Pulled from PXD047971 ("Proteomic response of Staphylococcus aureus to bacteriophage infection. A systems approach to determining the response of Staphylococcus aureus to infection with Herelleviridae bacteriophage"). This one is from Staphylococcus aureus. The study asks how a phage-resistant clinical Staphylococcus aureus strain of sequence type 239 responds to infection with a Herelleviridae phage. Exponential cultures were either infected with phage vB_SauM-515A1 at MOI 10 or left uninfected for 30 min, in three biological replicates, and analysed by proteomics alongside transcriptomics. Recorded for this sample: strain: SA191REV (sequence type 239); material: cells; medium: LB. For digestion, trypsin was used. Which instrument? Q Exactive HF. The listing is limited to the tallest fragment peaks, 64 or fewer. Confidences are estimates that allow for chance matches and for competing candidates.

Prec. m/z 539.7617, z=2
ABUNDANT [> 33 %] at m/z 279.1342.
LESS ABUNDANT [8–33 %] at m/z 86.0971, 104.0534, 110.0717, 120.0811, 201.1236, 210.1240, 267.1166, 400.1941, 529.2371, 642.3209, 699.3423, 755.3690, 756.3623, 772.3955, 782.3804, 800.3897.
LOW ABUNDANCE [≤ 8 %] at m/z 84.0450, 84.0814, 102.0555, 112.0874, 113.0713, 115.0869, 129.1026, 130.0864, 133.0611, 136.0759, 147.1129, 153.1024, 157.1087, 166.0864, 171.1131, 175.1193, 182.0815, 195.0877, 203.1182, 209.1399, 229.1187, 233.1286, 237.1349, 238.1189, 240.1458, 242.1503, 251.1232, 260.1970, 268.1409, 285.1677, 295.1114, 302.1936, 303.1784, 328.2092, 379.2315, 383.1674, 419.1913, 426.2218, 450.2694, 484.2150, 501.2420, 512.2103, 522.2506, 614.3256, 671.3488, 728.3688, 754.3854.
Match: RQDEIGTPY
Assignment confidence: 99%
Modifications: none | Calculated monoisotopic mass: 1077.5091 Da | Mass error: -0.2 ppm | Cleavages seen: 7 of 8 | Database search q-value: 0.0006 | Protein match: Glycine--tRNA ligase (glyQS, P67034) | Location: 413-421 | Precursor neutral mass: 1077.509 Da | Stretches of unproven order: R1-Q2
Peaks accounted for: y1 = 182.0815 | y2 = 279.1342 | b2 = 285.1677 | b3 = 400.1941 | b4 = 529.2371 | b5 = 642.3209 | b6 = 699.3423 | b7 = 800.3897 | y4-H2O = 419.1913 | b2-NH3 = 268.1409 | b3-NH3 = 383.1674 | b4-NH3 = 512.2103 | b7-H2O = 782.3804 | a4 = 501.2420 | a5 = 614.3256 | a6 = 671.3488 | a7 = 772.3955 | internal IG = 171.1131 | imm E-H2O = 84.0450 | imm L/I = 86.0971 | imm E = 102.0555 | imm R-NH3 = 112.0874 | imm Y = 136.0759